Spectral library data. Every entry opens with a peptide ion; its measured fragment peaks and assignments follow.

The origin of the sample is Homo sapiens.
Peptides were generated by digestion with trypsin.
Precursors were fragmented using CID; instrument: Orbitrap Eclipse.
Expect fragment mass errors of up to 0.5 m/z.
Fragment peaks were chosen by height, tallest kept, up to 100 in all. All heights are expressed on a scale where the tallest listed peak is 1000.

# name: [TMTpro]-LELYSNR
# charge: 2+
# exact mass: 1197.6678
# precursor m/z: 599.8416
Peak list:
peak 230.18 / 36
peak 272.06 / 37 y2-NH3
peak 305.16 / 33
peak 323.31 / 43
peak 342.06 / 39
peak 359.22 / 49
peak 376.14 / 38 y3
peak 390.25 / 55 a1
peak 418.30 / 228 b1
peak 451.27 / 129
peak 452.30 / 37
peak 456.57 / 62
peak 508.24 / 31
peak 519.37 / 38 a2
peak 521.11 / 34
peak 522.28 / 48
peak 526.11 / 41
peak 535.39 / 35
peak 536.30 / 55
peak 538.32 / 36
peak 539.24 / 96 y4
peak 545.35 / 41
peak 547.30 / 458 b2
peak 548.33 / 102 b2 iso1
peak 549.67 / 76
peak 551.06 / 51
peak 553.86 / 31
peak 555.32 / 43
peak 561.41 / 32
peak 564.05 / 59
peak 565.23 / 40
peak 566.05 / 54
peak 567.17 / 58
peak 568.04 / 144
peak 568.92 / 54
peak 569.92 / 67
peak 573.41 / 90
peak 575.58 / 68
peak 576.35 / 59
peak 577.29 / 88
peak 578.06 / 42
peak 578.87 / 117
peak 580.29 / 61
peak 581.92 / 204
peak 583.02 / 96
peak 583.90 / 35
peak 585.08 / 87
peak 586.00 / 32
peak 591.07 / 508 prec-H2O++
peak 591.77 / 91 prec-NH3++
peak 614.32 / 44
peak 620.51 / 38
peak 627.27 / 53
peak 652.31 / 460 y5
peak 653.33 / 82 y5 iso1
peak 660.38 / 285 b3
peak 661.45 / 79 b3 iso1
peak 672.61 / 30
peak 673.66 / 88
peak 674.27 / 64
peak 695.79 / 38
peak 724.10 / 31
peak 746.43 / 31
peak 781.29 / 258 y6
peak 782.33 / 86 y6 iso1
peak 795.39 / 38
peak 821.43 / 32
peak 823.43 / 296 b4
peak 824.43 / 53 b4 iso1
peak 892.49 / 56 b5-H2O
peak 894.38 / 48
peak 910.47 / 128 b5
peak 911.46 / 53 b5 iso1
peak 937.47 / 46
peak 966.42 / 44
peak 967.42 / 34
peak 969.43 / 131
peak 970.42 / 68
peak 1006.43 / 54 b6-H2O
peak 1020.38 / 82
peak 1021.40 / 39
peak 1023.50 / 67
peak 1024.45 / 224 b6
peak 1025.47 / 102 b6 iso1
peak 1026.50 / 103
peak 1037.48 / 316
peak 1038.47 / 645
peak 1039.46 / 453
peak 1040.50 / 402
peak 1041.45 / 608
peak 1042.45 / 613
peak 1043.45 / 1000
peak 1044.45 / 871
peak 1045.39 / 160
peak 1066.62 / 37
peak 1068.46 / 51
peak 1069.48 / 72
peak 1070.45 / 39
peak 1071.43 / 40
peak 1072.46 / 44
Confidence: 99%

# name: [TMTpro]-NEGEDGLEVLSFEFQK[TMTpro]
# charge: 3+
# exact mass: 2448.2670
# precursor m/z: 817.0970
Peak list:
peak 355.07 / 44
peak 364.02 / 57
peak 388.28 / 52
peak 450.45 / 41
peak 451.36 / 634 y1
peak 452.31 / 86 y1 iso1
peak 453.48 / 32
peak 477.24 / 61
peak 502.44 / 55
peak 510.53 / 107
peak 511.28 / 59
peak 545.38 / 44 y6++
peak 548.38 / 38 b2
peak 561.40 / 70 y2-H2O
peak 562.34 / 123 y2-NH3
peak 563.38 / 40 y2-NH3 iso1
peak 574.92 / 350 b8++
peak 576.09 / 53
peak 578.39 / 32
peak 579.40 / 577 y2
peak 580.39 / 152 y2 iso1
peak 601.68 / 32
peak 605.36 / 70 b3
peak 615.55 / 50
peak 624.43 / 829 b9++
peak 625.33 / 113
peak 639.29 / 115
peak 651.22 / 38
peak 672.58 / 36
peak 680.97 / 852 b10++
peak 682.00 / 89
peak 695.52 / 111
peak 696.51 / 35
peak 700.29 / 41
peak 706.38 / 48
peak 708.42 / 65 y3-H2O
peak 709.47 / 67 y3-NH3
peak 710.55 / 33 y3-NH3 iso1
peak 715.52 / 634 b11-H2O++
peak 716.37 / 87
peak 723.02 / 46
peak 724.51 / 466 b11++
peak 725.42 / 76
peak 726.47 / 572 y3
peak 727.47 / 223 y3 iso1
peak 732.32 / 33
peak 734.31 / 34 b4
peak 751.51 / 92
peak 752.35 / 52
peak 754.27 / 40
peak 767.54 / 58
peak 775.34 / 43
peak 780.42 / 40
peak 787.30 / 37
peak 789.06 / 1000 b12-H2O++
peak 790.08 / 144
peak 797.81 / 50
peak 799.33 / 148
peak 805.53 / 104
peak 838.45 / 47 y4-NH3
peak 849.39 / 37 b5
peak 851.36 / 30
peak 853.71 / 113 b13-H2O++
peak 854.48 / 33
peak 855.50 / 369 y4
peak 856.55 / 164 y4 iso1
peak 862.47 / 450 b13++
peak 863.11 / 351
peak 879.06 / 48
peak 886.74 / 38
peak 906.50 / 38 b6
peak 926.85 / 61
peak 927.86 / 58
peak 936.21 / 483 b14++
peak 937.08 / 75
peak 944.52 / 64
peak 984.56 / 31 y5-H2O
peak 999.87 / 30
peak 1000.68 / 47
peak 1002.56 / 187 y5
peak 1003.56 / 101 y5 iso1
peak 1004.60 / 48
peak 1019.49 / 101 b7
peak 1020.50 / 47 b7 iso1
peak 1089.60 / 176 y6
peak 1090.59 / 110 y6 iso1
peak 1148.53 / 159 b8
peak 1149.58 / 89 b8 iso1
peak 1202.67 / 49 y7
peak 1247.60 / 225 b9
peak 1248.62 / 119 b9 iso1
peak 1360.68 / 257 b10
peak 1361.73 / 164 b10 iso1
peak 1362.69 / 47
peak 1430.78 / 32 y9
peak 1447.73 / 99 b11
peak 1448.73 / 66 b11 iso1
peak 1449.78 / 31
peak 1594.87 / 47 b12
peak 1595.83 / 33 b12 iso1
Confidence: 99%

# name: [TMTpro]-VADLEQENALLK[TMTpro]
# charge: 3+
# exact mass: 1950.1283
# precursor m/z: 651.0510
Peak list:
peak 341.05 / 46
peak 355.06 / 32
peak 388.27 / 30
peak 405.40 / 15
peak 416.80 / 15
peak 421.48 / 15
peak 429.10 / 175
peak 450.38 / 53
peak 451.33 / 780 y1
peak 452.33 / 98 y1 iso1
peak 453.31 / 14
peak 463.17 / 23
peak 475.21 / 13
peak 478.53 / 19
peak 494.15 / 17
peak 495.04 / 41
peak 497.21 / 15
peak 516.38 / 21
peak 521.24 / 14
peak 522.50 / 15
peak 528.98 / 26
peak 529.85 / 19
peak 536.55 / 13
peak 542.51 / 21
peak 544.46 / 14
peak 545.40 / 44
peak 546.38 / 35
peak 548.46 / 16
peak 550.57 / 20
peak 551.47 / 21
peak 552.36 / 26
peak 562.37 / 38 a3
peak 563.44 / 37
peak 564.42 / 536 y2
peak 565.43 / 83 y2 iso1
peak 568.48 / 25
peak 570.99 / 16
peak 572.15 / 23
peak 575.09 / 22
peak 578.02 / 34
peak 579.35 / 39
peak 580.36 / 115
peak 581.42 / 17
peak 586.17 / 17
peak 590.43 / 14
peak 593.48 / 21
peak 594.46 / 27
peak 599.08 / 16
peak 600.06 / 15
peak 600.78 / 17
peak 601.42 / 21
peak 602.44 / 61
peak 607.53 / 25
peak 608.44 / 16
peak 609.51 / 59
peak 612.60 / 27
peak 615.33 / 23
peak 618.10 / 17
peak 619.32 / 14
peak 621.23 / 20
peak 622.27 / 23
peak 623.44 / 48
peak 624.46 / 20
peak 629.06 / 45
peak 630.12 / 30
peak 633.29 / 52
peak 634.44 / 16
peak 635.74 / 15
peak 636.60 / 15
peak 637.99 / 833 b9++
peak 639.10 / 107
peak 640.13 / 15
peak 641.99 / 36
peak 659.49 / 14
peak 672.05 / 34
peak 676.65 / 23
peak 677.49 / 200 y3
peak 678.47 / 47 y3 iso1
peak 679.50 / 46
peak 680.56 / 17
peak 685.70 / 83 b10-H2O++
peak 686.41 / 27
peak 694.35 / 871 b10++
peak 694.95 / 353
peak 695.88 / 14
peak 703.50 / 22 b4
peak 722.39 / 26
peak 742.28 / 55
peak 743.05 / 26
peak 748.47 / 20
peak 749.68 / 24
peak 751.00 / 1000 b11++
peak 752.05 / 93
peak 792.47 / 26
peak 832.43 / 32 b5
peak 851.47 / 15
peak 907.62 / 17
peak 960.51 / 18
peak 1089.56 / 14
peak 1158.63 / 16
Confidence: 99%

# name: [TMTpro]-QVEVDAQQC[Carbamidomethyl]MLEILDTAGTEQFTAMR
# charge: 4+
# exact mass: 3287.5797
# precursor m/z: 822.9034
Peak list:
peak 377.23 / 375 y3
peak 380.91 / 270
peak 433.31 / 227 b1
peak 438.41 / 348
peak 451.31 / 329
peak 473.63 / 510
peak 474.24 / 213
peak 478.24 / 364 y4
peak 532.34 / 324 b2
peak 580.43 / 222
peak 601.66 / 398
peak 602.47 / 419
peak 605.91 / 237
peak 607.25 / 212 y5-H2O or y11++
peak 615.03 / 259
peak 625.22 / 331 y5
peak 636.44 / 240
peak 650.56 / 941
peak 659.64 / 316
peak 661.36 / 899 b3
peak 662.35 / 352 b3 iso1
peak 664.44 / 196 y12++
peak 672.63 / 196
peak 673.53 / 201
peak 682.03 / 525
peak 701.55 / 238
peak 716.19 / 730
peak 717.20 / 259
peak 720.91 / 282 y13++
peak 726.94 / 261
peak 733.33 / 340
peak 736.37 / 202
peak 738.51 / 327
peak 739.31 / 190
peak 744.70 / 896
peak 745.44 / 191
peak 747.45 / 217
peak 753.37 / 347 y6
peak 754.35 / 203 y6 iso1
peak 760.39 / 546 b4
peak 761.43 / 309 b4 iso1
peak 764.73 / 204
peak 769.53 / 216
peak 770.46 / 260
peak 773.12 / 205
peak 773.98 / 188
peak 776.15 / 192
peak 787.37 / 182
peak 788.10 / 326
peak 790.37 / 184
peak 795.39 / 321
peak 799.46 / 213
peak 800.34 / 289
peak 803.31 / 251
peak 804.10 / 331
peak 805.20 / 857
peak 806.12 / 444
peak 868.57 / 626
peak 869.51 / 289
peak 871.08 / 274
peak 875.43 / 513 b5
peak 876.64 / 296
peak 882.29 / 342 y7
peak 883.36 / 189 y7 iso1
peak 916.23 / 243
peak 925.11 / 748 b13++
peak 926.09 / 363
peak 932.10 / 191
peak 946.53 / 390 b6
peak 947.55 / 309
peak 965.56 / 334
peak 966.28 / 267
peak 971.72 / 462
peak 972.57 / 192
peak 981.71 / 459 b14++
peak 982.63 / 226
peak 983.61 / 637
peak 989.69 / 510
peak 1035.20 / 535
peak 1036.12 / 398
peak 1039.43 / 250
peak 1040.43 / 1000 y9
peak 1041.43 / 597 y9 iso1
peak 1042.43 / 200
peak 1043.78 / 324
peak 1044.69 / 622
peak 1074.52 / 189 b7
peak 1089.70 / 362 b16++
peak 1090.64 / 355
peak 1099.65 / 619
peak 1108.17 / 671 y19++
peak 1109.06 / 454
peak 1116.20 / 708
peak 1117.18 / 452
peak 1154.03 / 238 b18++
peak 1155.09 / 179
peak 1163.62 / 304
peak 1172.27 / 331 y20++
peak 1173.11 / 205
peak 1198.85 / 184
Confidence: 99%

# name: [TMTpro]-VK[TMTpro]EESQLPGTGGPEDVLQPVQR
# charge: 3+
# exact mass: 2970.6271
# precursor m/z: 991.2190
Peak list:
peak 482.47 / 42
peak 499.28 / 360 y4
peak 500.29 / 57 y4 iso1
peak 547.87 / 135 b4++
peak 591.62 / 48
peak 599.86 / 64
peak 610.30 / 36
peak 627.27 / 123 y5
peak 641.46 / 155
peak 646.45 / 67
peak 655.35 / 701 b6++
peak 656.26 / 41
peak 690.04 / 41
peak 697.84 / 186
peak 698.48 / 57 y13++
peak 702.90 / 47
peak 711.80 / 1000 b7++
peak 712.51 / 310
peak 713.60 / 37
peak 740.44 / 131 y6
peak 760.61 / 40
peak 766.57 / 63
peak 775.37 / 415 y15++
peak 776.08 / 194
peak 777.32 / 94
peak 789.16 / 74
peak 810.43 / 41
peak 817.62 / 59
peak 825.61 / 33
peak 830.58 / 61
peak 831.78 / 59
peak 836.39 / 51
peak 839.46 / 361 y7
peak 840.50 / 89 y7 iso1
peak 841.47 / 44
peak 858.74 / 47
peak 867.90 / 99 b11++
peak 868.69 / 68
peak 881.91 / 34
peak 890.84 / 49
peak 891.98 / 37
peak 895.66 / 41
peak 896.63 / 181 b12++
peak 906.34 / 37
peak 923.53 / 39
peak 927.23 / 37
peak 937.36 / 42
peak 941.02 / 117
peak 945.22 / 49 b13++
peak 947.47 / 41
peak 948.66 / 42 b3-NH3
peak 950.70 / 44
peak 954.50 / 104 y8
peak 955.55 / 56 y8 iso1
peak 959.13 / 570
peak 960.39 / 46
peak 961.35 / 51
peak 963.58 / 37
peak 965.63 / 40 b3
peak 972.85 / 45
peak 973.53 / 164
peak 974.44 / 58
peak 1051.57 / 62
peak 1067.15 / 211 b15++
peak 1094.62 / 36 b4
peak 1116.65 / 166 b16++
peak 1164.12 / 64
peak 1173.17 / 220 b17++
peak 1180.65 / 166 y10
peak 1181.69 / 110
peak 1228.26 / 58
peak 1237.36 / 609 b18++
peak 1238.52 / 82
peak 1284.90 / 102 y21++
peak 1294.64 / 171 y12
peak 1295.71 / 98 y12 iso1
peak 1309.72 / 113 b6
peak 1310.75 / 42 b6 iso1
peak 1334.53 / 34
peak 1335.43 / 36 b20++
peak 1380.53 / 41
peak 1395.79 / 61 y13
peak 1399.31 / 64 b21++
peak 1405.94 / 100
peak 1406.87 / 208
peak 1408.01 / 169
peak 1408.93 / 261
peak 1409.81 / 179
peak 1421.75 / 81
peak 1422.82 / 525 b7
peak 1423.86 / 189 b7 iso1
peak 1452.72 / 51 y14
peak 1453.66 / 34 y14 iso1
peak 1531.81 / 57
peak 1532.71 / 45
peak 1549.74 / 690 y15
peak 1550.77 / 381 y15 iso1
peak 1551.75 / 71
peak 1662.80 / 36 y16
peak 1827.01 / 50
Confidence: 99%